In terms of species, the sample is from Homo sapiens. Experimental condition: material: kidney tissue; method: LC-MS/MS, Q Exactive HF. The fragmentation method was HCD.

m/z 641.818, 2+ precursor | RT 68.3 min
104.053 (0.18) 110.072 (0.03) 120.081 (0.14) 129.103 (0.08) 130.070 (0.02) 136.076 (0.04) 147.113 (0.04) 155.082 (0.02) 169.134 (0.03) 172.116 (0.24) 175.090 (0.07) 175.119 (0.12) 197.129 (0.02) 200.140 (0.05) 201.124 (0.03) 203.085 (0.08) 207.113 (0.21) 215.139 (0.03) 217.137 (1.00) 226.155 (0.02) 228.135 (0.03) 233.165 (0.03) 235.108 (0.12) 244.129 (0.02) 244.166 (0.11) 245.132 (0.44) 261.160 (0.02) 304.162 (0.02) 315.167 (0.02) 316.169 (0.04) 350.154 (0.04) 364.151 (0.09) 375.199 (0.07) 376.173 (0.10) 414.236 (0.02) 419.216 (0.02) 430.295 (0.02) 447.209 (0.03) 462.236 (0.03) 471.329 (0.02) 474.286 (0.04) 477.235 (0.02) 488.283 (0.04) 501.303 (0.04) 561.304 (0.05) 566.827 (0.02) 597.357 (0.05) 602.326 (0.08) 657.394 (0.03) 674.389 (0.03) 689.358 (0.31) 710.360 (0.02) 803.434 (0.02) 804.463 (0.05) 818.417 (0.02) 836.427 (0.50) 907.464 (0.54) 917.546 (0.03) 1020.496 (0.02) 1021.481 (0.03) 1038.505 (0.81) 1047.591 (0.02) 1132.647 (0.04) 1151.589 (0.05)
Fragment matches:
175.119 → y1 +R
304.162 → y2 +E
375.199 → y3 +A
488.283 → y4 +L
602.326 → y5 +N
689.358 → y6 +S
836.427 → y7 +F
907.464 → y8 +A
1038.505 → y9 +M
1151.589 → y10 +I
245.132 → b2 +MI
376.173 → b3 +M
447.209 → b4 +A
818.417 → y7-H2O
1020.496 → y9-H2O
1021.481 → y9-NH3
217.137 → a2
419.216 → a4
175.090 → internal MA-CO
200.140 → internal NL-CO
203.085 → internal MA
207.113 → internal FS-CO
228.135 → internal NL
235.108 → internal FS
315.167 → internal SNL
316.169 → internal IMA
350.154 → internal MAF
462.236 → internal FSNL
104.053 → imm(M)
120.081 → imm(F)
Possible peptides: {"MIMAFSNLAER": 0.99}
PTMs: none
Calculated monoisotopic mass: 1281.6210 Da
Intensity explained: 79%
Bonds covered: 10 of 10
Source protein: Ubiquitin conjugation factor E4 A (UBE4A, Q14139)
Location: 960-970
Organism: Homo sapiens
Order not shown by the fragments: none